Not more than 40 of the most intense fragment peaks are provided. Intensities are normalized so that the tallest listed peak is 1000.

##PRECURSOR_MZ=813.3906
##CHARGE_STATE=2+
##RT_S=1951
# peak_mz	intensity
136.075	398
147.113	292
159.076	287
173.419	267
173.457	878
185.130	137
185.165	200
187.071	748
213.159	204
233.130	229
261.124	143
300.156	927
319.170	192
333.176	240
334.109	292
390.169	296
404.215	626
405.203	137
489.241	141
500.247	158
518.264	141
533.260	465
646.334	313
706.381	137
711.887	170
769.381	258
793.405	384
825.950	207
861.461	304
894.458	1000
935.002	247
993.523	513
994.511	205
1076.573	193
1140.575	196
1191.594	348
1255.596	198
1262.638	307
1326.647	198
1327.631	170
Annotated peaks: 894.458 is y8, 300.156 is b3, 187.071 is b2, 404.215 is y4, 993.523 is y9, 533.260 is y5, 793.405 is y7, 1191.594 is y11-CH4SO, 646.334 is y6, 334.109 is internal ADM(+15.99), 147.113 is y1, 159.076 is a2, 333.176 is y3, 1255.596 is y11, 1326.647 is y12, 1140.575 is y10, 185.130 is internal AL
Candidates, best first:
- DALADM(+15.99)VTFLEAGEK (99%)
Mods: oxidation on M6
Elemental formula: C70H112N16O26S
Monoisotopic mass: 1624.7654 Da
Error: +0.7 ppm
Matched intensity: 56%
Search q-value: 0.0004
Protein: Cys/Met metabolism PLP-dependent enzyme (HMPREF0397_2021, D5RFN6)
Residues: 64-78
Taxon: Fusobacterium nucleatum
Residues the ladder does not order: D1-A2, G13-E14

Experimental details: This one is from Fusobacterium nucleatum subsp. nucleatum ATCC 23726. Sample details: strain: ATCC 23726. enzyme=trypsin. Acquired on Orbitrap Fusion with HCD.